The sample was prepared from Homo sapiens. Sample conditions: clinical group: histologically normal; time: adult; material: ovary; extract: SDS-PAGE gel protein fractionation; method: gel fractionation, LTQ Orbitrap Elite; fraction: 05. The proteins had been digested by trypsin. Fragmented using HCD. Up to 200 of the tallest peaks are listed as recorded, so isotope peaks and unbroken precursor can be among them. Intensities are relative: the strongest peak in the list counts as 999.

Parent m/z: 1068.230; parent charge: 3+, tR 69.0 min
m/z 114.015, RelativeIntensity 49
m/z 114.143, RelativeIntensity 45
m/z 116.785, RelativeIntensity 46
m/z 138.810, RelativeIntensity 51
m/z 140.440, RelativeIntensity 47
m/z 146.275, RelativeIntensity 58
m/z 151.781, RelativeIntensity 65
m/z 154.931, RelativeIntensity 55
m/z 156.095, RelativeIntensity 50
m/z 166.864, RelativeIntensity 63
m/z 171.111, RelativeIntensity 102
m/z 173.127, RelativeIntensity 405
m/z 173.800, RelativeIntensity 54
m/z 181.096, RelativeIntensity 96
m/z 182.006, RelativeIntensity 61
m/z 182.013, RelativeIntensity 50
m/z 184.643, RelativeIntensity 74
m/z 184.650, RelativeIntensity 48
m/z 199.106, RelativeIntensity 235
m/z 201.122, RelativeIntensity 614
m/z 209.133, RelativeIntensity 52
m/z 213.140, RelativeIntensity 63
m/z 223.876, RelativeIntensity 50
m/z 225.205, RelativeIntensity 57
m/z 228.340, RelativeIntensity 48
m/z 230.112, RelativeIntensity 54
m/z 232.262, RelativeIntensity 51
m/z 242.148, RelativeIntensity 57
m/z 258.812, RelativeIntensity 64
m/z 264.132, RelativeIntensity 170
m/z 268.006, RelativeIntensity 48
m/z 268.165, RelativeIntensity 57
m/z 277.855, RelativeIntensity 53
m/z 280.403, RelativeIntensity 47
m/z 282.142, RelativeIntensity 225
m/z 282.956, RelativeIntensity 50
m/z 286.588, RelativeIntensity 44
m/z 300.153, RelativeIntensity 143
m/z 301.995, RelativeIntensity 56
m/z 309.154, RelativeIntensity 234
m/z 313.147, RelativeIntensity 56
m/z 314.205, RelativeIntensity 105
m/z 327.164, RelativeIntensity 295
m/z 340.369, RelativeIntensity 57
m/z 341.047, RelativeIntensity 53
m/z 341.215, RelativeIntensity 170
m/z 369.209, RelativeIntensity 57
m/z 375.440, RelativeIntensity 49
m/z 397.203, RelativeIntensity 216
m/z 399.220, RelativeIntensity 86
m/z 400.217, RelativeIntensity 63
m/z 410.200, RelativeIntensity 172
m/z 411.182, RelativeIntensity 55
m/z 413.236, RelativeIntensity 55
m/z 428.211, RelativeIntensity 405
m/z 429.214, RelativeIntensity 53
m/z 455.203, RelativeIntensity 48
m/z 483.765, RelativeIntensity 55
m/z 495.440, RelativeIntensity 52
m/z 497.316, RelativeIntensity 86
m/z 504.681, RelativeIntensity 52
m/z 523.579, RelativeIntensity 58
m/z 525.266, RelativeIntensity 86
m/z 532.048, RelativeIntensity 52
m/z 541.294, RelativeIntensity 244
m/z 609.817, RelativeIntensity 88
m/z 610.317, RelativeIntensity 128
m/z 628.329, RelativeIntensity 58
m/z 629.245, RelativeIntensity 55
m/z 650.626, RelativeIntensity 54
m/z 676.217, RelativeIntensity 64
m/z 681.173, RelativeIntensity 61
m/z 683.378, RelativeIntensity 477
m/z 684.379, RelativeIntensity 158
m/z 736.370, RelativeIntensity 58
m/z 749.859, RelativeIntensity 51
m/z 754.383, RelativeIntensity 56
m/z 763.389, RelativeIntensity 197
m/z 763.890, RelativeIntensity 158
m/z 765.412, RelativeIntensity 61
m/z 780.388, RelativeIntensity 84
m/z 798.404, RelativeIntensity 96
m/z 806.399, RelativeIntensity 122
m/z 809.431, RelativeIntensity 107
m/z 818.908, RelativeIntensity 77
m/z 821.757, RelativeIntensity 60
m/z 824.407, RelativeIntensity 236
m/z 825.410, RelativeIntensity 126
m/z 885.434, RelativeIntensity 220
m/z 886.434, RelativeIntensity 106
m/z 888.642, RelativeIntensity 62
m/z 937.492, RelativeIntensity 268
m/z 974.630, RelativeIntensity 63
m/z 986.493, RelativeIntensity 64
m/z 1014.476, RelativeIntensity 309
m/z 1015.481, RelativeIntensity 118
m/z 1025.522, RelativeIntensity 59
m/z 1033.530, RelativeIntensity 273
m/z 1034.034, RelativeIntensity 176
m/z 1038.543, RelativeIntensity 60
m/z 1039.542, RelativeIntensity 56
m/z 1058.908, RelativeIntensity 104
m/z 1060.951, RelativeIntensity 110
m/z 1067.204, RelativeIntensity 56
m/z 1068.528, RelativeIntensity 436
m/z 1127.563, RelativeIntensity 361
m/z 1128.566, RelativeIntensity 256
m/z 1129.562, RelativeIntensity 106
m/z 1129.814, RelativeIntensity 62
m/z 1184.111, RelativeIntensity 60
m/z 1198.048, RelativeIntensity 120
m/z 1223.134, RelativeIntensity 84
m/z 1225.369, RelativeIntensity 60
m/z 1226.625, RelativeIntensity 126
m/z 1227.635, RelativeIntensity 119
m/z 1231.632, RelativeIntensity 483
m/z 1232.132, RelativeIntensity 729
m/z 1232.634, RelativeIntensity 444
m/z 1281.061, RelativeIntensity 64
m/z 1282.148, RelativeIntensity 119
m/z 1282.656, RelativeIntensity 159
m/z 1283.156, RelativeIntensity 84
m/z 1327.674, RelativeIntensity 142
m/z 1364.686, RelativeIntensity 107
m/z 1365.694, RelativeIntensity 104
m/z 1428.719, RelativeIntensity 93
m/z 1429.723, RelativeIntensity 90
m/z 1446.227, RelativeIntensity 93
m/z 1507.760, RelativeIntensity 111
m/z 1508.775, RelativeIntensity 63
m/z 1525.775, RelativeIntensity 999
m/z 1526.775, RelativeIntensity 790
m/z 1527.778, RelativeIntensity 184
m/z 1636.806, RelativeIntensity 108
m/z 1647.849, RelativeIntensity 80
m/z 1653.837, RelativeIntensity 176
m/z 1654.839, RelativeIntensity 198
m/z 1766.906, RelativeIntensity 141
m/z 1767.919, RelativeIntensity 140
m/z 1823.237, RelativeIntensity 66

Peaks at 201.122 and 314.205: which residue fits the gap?
The distance between the peaks is 113.083, which fits the residue mass of leucine or isoleucine (L/I), 113.084.

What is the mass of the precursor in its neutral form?
3201.668 Da; that is (m/z − 1.00728) times 3.

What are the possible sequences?
TVIPTQTPGLEPTTLQPTTVLESDGERPPK (prob. 99%)

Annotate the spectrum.
  171.111 y3++
  173.127 a2+
  181.096 int. PT-H2O
  199.106 int. PT
  201.122 b2+
  230.112 int. TQ
  242.148 int. LQ
  268.165 int. PGL
  282.142 int. GLE-H2O
  300.153 int. GLE
  309.154 int. PTQ-H2O
  314.205 b3+
  327.164 int. PTQ
  341.215 y3+
  369.209 int. TPGL
  397.203 int. PGLE
  399.220 int. PTTV
  413.236 int. PTTL
  428.211 int. PTQT
  429.214 int. PTQT M+1
  497.316 y4+
  525.266 int. PTQTP
  541.294 int. PTTLQ
  683.378 y6+
  684.379 y6+ M+1
  754.383 y14-H2O++
  763.389 y14++
  763.890 y14++ M+1
  780.388 y7-H2O+
  798.404 y7+
  818.908 y15-NH3++
  885.434 y8+
  886.434 y8+ M+1
  1014.476 y9+
  1015.481 y9+ M+1
  1033.530 y19++
  1034.034 y19++ M+1
  1127.563 y10+
  1128.566 y10+ M+1
  1129.562 y10+ M+2
  1226.625 y11+
  1227.635 y11+ M+1
  1231.632 y23++
  1232.132 y23++ M+1
  1232.634 y23++ M+2
  1282.148 y24++
  1282.656 y24++ M+1
  1283.156 y24++ M+2
  1327.674 y12+
  1428.719 y13+
  1429.723 y13+ M+1
  1507.760 y14-H2O+
  1508.775 y14-H2O+ M+1
  1525.775 y14+
  1526.775 y14+ M+1
  1527.778 y14+ M+2
  1636.806 y15-NH3+
  1653.837 y15+
  1654.839 y15+ M+1
  1766.906 y16+
  1767.919 y16+ M+1

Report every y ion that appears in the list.
y3, y4, y6, y7, y8, y9, y10, y11, y12, y13, y14, y15, y16, y19, y23 and y24.

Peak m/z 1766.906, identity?
The identity of the m/z 1766.906 peak is y16+: the last 16 residues (LQPTTVLESDGERPPK), charge 1+.